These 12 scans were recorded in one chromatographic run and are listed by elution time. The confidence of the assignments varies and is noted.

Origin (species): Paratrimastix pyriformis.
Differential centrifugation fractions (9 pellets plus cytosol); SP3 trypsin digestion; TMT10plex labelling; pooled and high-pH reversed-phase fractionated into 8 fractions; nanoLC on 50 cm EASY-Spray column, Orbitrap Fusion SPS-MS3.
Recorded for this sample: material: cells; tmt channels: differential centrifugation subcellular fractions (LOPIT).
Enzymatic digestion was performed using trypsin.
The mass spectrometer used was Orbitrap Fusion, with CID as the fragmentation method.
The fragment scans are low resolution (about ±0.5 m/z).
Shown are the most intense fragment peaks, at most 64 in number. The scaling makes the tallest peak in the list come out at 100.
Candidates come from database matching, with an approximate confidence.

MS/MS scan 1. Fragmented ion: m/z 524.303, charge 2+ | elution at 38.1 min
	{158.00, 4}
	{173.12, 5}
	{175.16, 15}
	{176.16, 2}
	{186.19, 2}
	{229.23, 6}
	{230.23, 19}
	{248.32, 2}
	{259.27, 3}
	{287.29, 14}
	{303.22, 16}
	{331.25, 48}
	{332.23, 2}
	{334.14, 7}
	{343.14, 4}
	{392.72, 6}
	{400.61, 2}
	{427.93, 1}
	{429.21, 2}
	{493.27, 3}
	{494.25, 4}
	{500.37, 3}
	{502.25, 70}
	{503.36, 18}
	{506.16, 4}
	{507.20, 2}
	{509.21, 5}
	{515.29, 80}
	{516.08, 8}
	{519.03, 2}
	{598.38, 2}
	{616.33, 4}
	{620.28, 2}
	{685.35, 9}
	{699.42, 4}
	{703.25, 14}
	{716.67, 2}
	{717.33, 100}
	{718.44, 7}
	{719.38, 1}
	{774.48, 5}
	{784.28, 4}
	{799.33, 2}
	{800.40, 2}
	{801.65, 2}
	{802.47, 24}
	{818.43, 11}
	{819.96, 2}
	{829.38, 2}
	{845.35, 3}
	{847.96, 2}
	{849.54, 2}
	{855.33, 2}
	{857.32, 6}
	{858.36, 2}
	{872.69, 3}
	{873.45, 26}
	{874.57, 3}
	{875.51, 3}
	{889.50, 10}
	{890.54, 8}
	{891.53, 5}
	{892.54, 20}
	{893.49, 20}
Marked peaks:
ion	m/z
y1-NH3	158.00
y1	175.16
a1	303.22
b1	331.25
y5-NH3	502.25
y5-NH3+i	503.36
precursor-H2O^2	515.29
b4-H2O	598.38
b4	616.33
b5-H2O	685.35
y7-H2O	699.42
b5	703.25
y7	717.33
y7+i	718.44
a6	774.48
b6	802.47
b7	873.45
b7+i	874.57
Potential peptides: {"[TMT6plex]-TPTSSVAR": "95%"}
PTMs: a TMT 6/10/11-plex tag on the N-terminus | Calculated monoisotopic mass: 1046.5923 Da | Cleavages seen: 5 of 7

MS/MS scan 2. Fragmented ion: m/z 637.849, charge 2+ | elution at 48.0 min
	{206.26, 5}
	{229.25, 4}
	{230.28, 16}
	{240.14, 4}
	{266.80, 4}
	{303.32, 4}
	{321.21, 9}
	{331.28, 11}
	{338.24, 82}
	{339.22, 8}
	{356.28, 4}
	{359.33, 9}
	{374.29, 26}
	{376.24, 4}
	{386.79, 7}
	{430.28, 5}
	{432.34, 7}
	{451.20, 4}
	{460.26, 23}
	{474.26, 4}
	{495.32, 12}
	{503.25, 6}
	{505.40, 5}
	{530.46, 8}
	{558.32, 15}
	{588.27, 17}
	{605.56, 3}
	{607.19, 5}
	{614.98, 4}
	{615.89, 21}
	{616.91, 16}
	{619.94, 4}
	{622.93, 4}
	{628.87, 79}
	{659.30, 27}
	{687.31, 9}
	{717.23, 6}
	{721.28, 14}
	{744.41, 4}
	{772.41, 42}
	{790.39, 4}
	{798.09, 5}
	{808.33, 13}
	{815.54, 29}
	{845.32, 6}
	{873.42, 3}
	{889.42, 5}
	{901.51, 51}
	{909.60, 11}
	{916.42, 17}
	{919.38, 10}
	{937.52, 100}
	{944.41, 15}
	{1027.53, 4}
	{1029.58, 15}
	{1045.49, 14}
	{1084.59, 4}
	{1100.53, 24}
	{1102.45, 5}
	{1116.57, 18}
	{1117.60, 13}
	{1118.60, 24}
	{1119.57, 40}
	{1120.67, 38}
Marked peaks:
ion	m/z
y6-H2O^2	321.21
a1	331.28
b1	359.33
b2	430.28
y4	460.26
y5	588.27
precursor-H2O^2	628.87
y6	659.30
b5	687.31
y8	845.32
y9	916.42
b8	1029.58
b9	1100.53
Potential peptides: {"[TMT6plex]-EAGEAQLTAR": "85%", "something unlisted": "15%"}
PTMs: a TMT 6/10/11-plex tag on the N-terminus | Calculated monoisotopic mass: 1273.6829 Da | Cleavages seen: 7 of 9

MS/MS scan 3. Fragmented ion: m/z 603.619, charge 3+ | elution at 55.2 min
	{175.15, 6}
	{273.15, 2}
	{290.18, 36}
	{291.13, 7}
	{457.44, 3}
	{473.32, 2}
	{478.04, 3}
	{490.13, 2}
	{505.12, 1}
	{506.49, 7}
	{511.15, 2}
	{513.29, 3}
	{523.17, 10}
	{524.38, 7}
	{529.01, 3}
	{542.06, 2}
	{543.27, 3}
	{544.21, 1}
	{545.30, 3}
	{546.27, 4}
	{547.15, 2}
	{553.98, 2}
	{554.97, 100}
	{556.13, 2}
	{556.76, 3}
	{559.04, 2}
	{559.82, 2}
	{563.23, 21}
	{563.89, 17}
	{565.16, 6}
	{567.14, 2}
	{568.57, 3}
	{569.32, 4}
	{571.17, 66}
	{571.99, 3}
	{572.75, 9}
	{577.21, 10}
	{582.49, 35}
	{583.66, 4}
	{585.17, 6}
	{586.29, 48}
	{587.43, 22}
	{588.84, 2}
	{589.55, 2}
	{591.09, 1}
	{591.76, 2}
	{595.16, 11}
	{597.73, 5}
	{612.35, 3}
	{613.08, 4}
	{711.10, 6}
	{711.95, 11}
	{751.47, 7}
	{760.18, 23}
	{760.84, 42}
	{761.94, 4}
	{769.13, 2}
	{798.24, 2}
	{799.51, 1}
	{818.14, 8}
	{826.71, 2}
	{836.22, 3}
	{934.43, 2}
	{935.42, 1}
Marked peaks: -
Potential peptides: unidentified

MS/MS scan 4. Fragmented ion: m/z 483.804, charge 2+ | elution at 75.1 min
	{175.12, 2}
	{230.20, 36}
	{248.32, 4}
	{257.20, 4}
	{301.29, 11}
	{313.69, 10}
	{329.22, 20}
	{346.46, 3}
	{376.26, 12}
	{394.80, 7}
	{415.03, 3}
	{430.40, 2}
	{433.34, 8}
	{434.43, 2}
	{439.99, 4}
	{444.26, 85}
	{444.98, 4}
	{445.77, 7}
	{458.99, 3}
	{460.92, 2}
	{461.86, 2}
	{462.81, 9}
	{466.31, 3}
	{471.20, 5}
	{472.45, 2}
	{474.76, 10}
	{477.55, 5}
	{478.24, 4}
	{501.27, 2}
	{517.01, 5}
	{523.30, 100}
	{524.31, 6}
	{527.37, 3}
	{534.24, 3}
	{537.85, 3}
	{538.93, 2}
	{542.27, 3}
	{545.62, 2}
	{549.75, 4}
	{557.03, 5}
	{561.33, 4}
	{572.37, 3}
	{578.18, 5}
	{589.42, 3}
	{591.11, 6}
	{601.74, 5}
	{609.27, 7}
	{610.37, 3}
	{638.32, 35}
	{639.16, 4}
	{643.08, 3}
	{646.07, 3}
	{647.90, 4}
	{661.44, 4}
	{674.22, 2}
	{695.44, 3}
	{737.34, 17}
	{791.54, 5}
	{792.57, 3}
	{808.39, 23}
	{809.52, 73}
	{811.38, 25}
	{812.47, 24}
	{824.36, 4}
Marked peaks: -
Potential peptides: unidentified

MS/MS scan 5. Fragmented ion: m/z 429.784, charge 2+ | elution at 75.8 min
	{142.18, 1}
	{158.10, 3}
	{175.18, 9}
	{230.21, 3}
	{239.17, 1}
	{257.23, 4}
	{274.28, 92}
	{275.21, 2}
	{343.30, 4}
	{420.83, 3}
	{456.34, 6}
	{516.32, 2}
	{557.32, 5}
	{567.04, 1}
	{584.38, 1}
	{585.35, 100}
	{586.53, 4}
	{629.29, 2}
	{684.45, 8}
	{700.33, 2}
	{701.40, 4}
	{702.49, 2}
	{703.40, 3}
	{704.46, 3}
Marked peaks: -
Potential peptides: unknown

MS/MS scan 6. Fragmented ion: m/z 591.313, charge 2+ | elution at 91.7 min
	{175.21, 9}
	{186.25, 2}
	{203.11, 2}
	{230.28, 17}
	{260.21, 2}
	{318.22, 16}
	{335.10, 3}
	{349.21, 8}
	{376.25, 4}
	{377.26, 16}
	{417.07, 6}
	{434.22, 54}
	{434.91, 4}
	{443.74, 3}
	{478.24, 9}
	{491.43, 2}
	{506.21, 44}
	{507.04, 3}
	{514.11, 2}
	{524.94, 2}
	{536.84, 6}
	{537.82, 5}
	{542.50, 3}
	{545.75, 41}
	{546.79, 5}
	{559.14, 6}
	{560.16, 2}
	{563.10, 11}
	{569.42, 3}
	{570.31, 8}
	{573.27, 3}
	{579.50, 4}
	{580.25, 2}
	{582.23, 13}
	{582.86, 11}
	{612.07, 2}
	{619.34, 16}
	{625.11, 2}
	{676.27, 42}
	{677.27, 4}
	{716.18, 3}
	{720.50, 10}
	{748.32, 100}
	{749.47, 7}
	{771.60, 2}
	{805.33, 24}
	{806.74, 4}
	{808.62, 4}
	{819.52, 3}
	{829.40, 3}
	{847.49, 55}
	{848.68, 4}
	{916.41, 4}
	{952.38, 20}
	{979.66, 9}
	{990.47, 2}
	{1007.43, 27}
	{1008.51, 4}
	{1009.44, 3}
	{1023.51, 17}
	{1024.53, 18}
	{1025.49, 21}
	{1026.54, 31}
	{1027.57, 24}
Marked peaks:
ion	m/z
y1	175.21
y2	335.10
a1	349.21
b1	377.26
y3-NH3	417.07
y3	434.22
a2	478.24
b2	506.21
b2+i	507.04
y4	563.10
precursor-H2O^2	582.23
b3	619.34
y5	676.27
y5+i	677.27
b4	748.32
b4+i	749.47
y6	805.33
b5-H2O	829.40
b5	847.49
b5+i	848.68
b6	1007.43
b6+i	1008.51
Potential peptides: {"[TMT6plex]-FELEVC[Carbamidomethyl]R": "95%"}
PTMs: a TMT 6/10/11-plex tag on the N-terminus and carbamidomethylation on C6 | Calculated monoisotopic mass: 1180.6113 Da | Cleavages seen: 6 of 6

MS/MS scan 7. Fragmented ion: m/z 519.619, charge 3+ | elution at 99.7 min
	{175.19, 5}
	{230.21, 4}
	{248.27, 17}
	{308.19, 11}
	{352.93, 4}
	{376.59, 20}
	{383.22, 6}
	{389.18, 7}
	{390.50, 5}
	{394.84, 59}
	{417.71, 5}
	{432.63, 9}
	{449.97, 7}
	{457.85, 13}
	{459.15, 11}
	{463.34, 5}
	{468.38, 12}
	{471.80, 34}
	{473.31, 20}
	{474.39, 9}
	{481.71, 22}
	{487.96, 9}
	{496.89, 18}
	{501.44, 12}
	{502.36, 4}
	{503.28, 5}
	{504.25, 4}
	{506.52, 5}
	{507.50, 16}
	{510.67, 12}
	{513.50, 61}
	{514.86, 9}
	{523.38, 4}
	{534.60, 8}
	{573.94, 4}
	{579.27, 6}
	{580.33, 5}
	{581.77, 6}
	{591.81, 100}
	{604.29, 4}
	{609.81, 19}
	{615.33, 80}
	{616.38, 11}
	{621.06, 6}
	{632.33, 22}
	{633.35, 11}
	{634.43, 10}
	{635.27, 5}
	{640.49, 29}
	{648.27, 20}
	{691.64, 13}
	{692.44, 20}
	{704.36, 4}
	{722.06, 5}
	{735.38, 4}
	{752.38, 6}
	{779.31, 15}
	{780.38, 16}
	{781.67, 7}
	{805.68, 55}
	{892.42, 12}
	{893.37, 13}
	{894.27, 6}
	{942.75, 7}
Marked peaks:
ion	m/z
y1	175.19
y5^2	308.19
y6^2	376.59
y3	389.18
b5^2	471.80
b2	506.52
precursor-H2O^3	513.50
y5	615.33
y5+i	616.38
b3	692.44
y6-NH3	735.38
y6	752.38
b4	805.68
b5	942.75
Potential peptides: {"[TMT6plex]-LYWLHPEVDR": "85%", "something unlisted": "15%"}
PTMs: a TMT 6/10/11-plex tag on the N-terminus | Calculated monoisotopic mass: 1555.8350 Da | Cleavages seen: 6 of 9

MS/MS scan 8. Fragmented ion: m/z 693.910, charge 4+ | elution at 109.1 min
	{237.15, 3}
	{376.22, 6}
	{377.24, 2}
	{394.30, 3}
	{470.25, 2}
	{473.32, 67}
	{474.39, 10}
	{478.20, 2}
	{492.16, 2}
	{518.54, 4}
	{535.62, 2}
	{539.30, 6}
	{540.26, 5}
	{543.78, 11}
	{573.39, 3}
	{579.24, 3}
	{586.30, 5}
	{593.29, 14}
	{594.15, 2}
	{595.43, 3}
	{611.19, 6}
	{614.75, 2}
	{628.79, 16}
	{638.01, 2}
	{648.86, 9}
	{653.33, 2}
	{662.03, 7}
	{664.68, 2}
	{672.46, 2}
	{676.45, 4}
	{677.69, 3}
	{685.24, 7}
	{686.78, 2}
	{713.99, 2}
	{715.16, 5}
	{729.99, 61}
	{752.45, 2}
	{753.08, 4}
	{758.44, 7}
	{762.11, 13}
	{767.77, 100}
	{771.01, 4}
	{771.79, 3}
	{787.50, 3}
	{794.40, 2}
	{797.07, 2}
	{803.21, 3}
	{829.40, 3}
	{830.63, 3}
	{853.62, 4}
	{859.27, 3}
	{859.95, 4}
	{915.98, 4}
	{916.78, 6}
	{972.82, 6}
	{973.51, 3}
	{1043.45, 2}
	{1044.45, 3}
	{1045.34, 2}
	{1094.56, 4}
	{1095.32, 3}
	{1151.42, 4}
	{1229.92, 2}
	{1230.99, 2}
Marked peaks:
ion	m/z
y1	376.22
y1+i	377.24
y2	473.32
y2+i	474.39
b2-H2O	478.20
y3	586.30
b3	595.43
b13^3	648.86
b15^3	729.99
b16^3	767.77
y5	829.40
b12^2	915.98
Potential peptides: {"[TMT6plex]-HEVPPEDK[TMT6plex]DVLLLNELPK[TMT6plex]": "90%"}
PTMs: a TMT 6/10/11-plex tag on the N-terminus, a TMT 6/10/11-plex tag on K8 and a TMT 6/10/11-plex tag on K18 | Calculated monoisotopic mass: 2771.6042 Da | Cleavages seen: 6 of 17

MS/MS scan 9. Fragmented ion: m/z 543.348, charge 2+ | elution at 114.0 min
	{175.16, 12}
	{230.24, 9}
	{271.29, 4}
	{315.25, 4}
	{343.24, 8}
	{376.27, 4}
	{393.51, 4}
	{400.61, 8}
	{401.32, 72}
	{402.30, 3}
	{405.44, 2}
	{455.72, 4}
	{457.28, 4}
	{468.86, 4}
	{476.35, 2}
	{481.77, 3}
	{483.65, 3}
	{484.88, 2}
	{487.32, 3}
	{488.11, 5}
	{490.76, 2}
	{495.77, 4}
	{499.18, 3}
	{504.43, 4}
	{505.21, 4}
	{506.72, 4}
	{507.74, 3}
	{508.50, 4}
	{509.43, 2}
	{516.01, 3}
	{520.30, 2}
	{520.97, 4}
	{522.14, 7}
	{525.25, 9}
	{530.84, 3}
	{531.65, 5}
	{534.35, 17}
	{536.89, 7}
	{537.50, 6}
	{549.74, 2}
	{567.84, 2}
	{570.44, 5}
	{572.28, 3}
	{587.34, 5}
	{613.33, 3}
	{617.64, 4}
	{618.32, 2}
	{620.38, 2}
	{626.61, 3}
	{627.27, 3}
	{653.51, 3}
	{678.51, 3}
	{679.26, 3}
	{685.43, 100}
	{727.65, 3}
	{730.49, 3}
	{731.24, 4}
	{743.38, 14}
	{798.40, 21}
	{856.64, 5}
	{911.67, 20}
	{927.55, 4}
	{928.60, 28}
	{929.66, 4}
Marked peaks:
ion	m/z
y1	175.16
y2-NH3	271.29
b1	343.24
y3	401.32
y3+i	402.30
b3	457.28
precursor-H2O^2	534.35
b4	570.44
b5	685.43
y7	743.38
b6	798.40
b7	911.67
Potential peptides: {"[TMT6plex]-LGGLDILR": "90%"}
PTMs: a TMT 6/10/11-plex tag on the N-terminus | Calculated monoisotopic mass: 1084.6807 Da | Cleavages seen: 6 of 7

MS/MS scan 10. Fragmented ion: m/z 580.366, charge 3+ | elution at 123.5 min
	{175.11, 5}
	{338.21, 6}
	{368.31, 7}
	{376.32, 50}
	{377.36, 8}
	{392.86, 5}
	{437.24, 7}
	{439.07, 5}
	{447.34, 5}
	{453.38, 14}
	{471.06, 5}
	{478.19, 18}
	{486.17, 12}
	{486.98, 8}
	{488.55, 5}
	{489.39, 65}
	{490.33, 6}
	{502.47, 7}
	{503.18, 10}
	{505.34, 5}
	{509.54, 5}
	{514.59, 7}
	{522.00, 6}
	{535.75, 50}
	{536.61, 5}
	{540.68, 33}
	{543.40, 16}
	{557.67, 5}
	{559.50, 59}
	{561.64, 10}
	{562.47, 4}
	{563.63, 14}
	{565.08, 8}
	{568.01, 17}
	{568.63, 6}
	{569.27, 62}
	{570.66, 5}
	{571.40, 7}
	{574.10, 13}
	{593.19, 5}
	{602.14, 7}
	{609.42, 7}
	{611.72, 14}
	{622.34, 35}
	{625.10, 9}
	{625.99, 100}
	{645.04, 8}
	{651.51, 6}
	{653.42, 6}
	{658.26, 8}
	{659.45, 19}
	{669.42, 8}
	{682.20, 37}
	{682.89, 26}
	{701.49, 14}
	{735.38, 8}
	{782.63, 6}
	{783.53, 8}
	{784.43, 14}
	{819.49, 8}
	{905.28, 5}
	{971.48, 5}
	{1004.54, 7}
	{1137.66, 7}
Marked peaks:
ion	m/z
y1	376.32
y1+i	377.36
y7^2	478.19
y2	489.39
y2+i	490.33
b7^2	505.34
y8^2	535.75
b8^2	540.68
b9^2	569.27
b10^2	625.99
b4-H2O	651.51
y4	659.45
b4	669.42
b11^2	682.20
b5	784.43
b9	1137.66
Potential peptides: {"[TMT6plex]-NLLVDPQAGILK[TMT6plex]": "99%"}
PTMs: a TMT 6/10/11-plex tag on the N-terminus and a TMT 6/10/11-plex tag on K12 | Calculated monoisotopic mass: 1738.0759 Da | Cleavages seen: 7 of 11

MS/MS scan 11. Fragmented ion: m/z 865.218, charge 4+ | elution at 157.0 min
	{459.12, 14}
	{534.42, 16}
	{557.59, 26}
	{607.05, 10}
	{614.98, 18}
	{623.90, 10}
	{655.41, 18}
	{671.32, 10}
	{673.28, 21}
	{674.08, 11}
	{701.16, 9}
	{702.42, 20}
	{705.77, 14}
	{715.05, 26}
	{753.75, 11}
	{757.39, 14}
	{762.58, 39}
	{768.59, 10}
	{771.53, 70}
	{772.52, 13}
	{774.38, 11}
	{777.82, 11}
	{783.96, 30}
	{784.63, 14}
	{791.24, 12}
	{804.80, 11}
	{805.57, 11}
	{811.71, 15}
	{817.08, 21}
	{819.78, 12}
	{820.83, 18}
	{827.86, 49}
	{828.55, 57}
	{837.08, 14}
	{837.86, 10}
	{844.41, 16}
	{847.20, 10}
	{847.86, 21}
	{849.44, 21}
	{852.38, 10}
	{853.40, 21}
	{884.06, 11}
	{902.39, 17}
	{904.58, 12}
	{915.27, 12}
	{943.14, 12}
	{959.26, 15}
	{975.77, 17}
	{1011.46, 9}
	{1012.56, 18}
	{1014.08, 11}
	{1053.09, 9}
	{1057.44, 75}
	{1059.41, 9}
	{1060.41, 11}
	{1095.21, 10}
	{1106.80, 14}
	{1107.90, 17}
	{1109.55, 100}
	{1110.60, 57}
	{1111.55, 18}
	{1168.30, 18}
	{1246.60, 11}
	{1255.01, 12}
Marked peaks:
ion	m/z
y4	534.42
b6^2	557.59
b7^2	607.05
b9^2	715.05
b10^2	771.53
b17^3	783.96
b11^2	827.86
y15^2	902.39
y16^2	959.26
y8	1012.56
b15^2	1057.44
y18^2	1059.41
b16^2	1106.80
y9	1109.55
y9+i	1110.60
y10	1246.60
Potential peptides: {"[TMT6plex]-QAVK[TMT6plex]EVVESLIPVFDVHPEYADVMER": "98%"}
PTMs: a TMT 6/10/11-plex tag on the N-terminus and a TMT 6/10/11-plex tag on K4 | Calculated monoisotopic mass: 3456.8369 Da | Cleavages seen: 11 of 25

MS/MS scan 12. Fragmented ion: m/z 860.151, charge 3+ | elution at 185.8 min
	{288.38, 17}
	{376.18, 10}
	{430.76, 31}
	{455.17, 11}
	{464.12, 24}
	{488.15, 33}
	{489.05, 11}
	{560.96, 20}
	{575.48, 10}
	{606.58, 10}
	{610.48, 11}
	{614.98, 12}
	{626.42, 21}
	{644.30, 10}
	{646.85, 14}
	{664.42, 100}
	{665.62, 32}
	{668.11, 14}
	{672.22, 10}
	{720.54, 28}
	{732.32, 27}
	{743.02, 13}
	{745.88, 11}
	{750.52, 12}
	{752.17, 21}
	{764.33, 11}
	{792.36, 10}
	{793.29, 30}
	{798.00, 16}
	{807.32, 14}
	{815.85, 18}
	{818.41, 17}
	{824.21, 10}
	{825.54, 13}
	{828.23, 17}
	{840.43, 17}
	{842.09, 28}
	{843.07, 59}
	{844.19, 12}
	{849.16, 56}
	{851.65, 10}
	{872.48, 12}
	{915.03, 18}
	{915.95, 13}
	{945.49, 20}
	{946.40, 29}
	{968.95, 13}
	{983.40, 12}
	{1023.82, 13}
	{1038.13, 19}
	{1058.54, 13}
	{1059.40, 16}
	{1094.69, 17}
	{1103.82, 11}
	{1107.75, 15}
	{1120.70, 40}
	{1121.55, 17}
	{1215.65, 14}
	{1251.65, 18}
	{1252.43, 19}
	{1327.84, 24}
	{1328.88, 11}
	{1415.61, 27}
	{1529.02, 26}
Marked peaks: -
Potential peptides: unidentified